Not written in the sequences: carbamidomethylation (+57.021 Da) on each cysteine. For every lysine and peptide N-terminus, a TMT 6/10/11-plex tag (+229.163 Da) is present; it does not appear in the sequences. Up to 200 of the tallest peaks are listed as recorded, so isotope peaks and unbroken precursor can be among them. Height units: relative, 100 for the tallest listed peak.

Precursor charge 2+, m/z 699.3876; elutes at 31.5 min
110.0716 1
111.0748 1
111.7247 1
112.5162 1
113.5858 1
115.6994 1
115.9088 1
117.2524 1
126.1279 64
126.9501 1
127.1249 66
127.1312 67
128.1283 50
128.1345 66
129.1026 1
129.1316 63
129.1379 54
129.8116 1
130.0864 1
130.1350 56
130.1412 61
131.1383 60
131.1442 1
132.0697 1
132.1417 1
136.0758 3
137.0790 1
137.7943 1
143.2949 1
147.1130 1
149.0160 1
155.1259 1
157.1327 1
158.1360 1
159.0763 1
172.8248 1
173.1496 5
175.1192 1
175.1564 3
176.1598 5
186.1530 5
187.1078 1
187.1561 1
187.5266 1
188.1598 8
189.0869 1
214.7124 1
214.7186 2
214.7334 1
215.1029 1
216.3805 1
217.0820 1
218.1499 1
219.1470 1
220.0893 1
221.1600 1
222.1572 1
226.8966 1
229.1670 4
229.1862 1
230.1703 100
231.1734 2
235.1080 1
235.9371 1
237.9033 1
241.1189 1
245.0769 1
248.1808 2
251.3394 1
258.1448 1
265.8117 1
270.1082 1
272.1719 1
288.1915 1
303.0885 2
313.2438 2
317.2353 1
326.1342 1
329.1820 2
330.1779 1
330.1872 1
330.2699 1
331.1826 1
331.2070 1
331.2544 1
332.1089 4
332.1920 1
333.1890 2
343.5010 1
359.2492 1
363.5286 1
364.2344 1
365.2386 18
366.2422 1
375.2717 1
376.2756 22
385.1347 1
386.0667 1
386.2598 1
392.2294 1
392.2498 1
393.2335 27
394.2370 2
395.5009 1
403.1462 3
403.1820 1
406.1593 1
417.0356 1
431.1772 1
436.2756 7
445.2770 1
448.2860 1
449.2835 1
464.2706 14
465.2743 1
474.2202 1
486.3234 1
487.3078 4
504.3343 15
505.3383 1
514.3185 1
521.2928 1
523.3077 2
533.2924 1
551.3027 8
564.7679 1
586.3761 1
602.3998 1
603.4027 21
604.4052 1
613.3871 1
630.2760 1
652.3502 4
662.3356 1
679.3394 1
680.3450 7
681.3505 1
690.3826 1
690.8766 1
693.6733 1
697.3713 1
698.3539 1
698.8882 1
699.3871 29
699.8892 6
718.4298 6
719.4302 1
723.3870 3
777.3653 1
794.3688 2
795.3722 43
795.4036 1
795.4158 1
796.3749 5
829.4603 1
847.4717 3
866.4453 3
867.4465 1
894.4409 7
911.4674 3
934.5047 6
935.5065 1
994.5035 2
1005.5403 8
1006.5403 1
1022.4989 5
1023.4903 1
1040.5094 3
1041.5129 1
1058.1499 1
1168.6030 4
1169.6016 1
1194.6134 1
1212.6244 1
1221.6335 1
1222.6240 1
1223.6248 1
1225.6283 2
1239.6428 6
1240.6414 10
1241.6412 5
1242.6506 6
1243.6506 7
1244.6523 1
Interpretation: YASEDVQK
Est. probability: 99%
Formula: C56[13C]8H102N12[15N]2O20; Theoretical neutral mass: 1396.7604 Da; Precursor mass error: +0.2 ppm; Intensity explained: 87%; Cleavages seen: 7 of 7; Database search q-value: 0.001; Measured neutral mass: 1396.761 Da
Fragment annotation:
mz,ion
126.1279,tag reporter
127.1249,tag reporter
127.1312,tag reporter
128.1283,tag reporter
128.1345,tag reporter
129.1316,tag reporter
129.1379,tag reporter
130.1350,tag reporter
130.1412,tag reporter
131.1383,tag reporter
131.1442,tag reporter
132.1417,tag reporter 13C
136.0758,immonium Y
137.0790,immonium Y 13C
159.0763,internal-AS
187.1078,internal-DV-28
189.0869,internal-SE-28
215.1029,internal-DV
217.0820,internal-SE
230.1703,tag ion
231.1734,tag ion 13C
245.0769,internal-ED
332.1089,internal-SED
359.2492,y1-17
365.2386,a1
366.2422,a1 13C
376.2756,y1
393.2335,b1
394.2370,b1 13C
403.1462,internal-ASED
431.1772,internal-SEDV
436.2756,a2
464.2706,b2
465.2743,b2 13C
486.3234,y2-18
487.3078,y2-17
504.3343,y2
505.3383,y2 13C
523.3077,a3
533.2924,b3-18
551.3027,b3
586.3761,y3-17
603.4027,y3
604.4052,y3 13C
652.3502,a4
662.3356,b4-18
680.3450,b4
681.3505,b4 13C
690.3826,precursor-18^2+
699.3871,precursor^2+
699.8892,precursor^2+ 13C
718.4298,y4
719.4302,y4 13C
777.3653,b5-18
795.3722,b5
796.3749,b5 13C
829.4603,y5-18
847.4717,y5
866.4453,a6
867.4465,a6 13C
894.4409,b6
934.5047,y6
935.5065,y6 13C
994.5035,a7
1005.5403,y7
1006.5403,y7 13C
1022.4989,b7

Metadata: Derived from Plasmodium falciparum. Experimental condition: run type: fraction series; material: live cells; treatment: SC83288 dose series and vehicle (DMSO); thermal challenge temperature: 37 °C; TMT channels: 10-point SC83288 concentration range and DMSO; fraction: 8. Protein digestion was performed with trypsin. Setup: Q Exactive, HCD.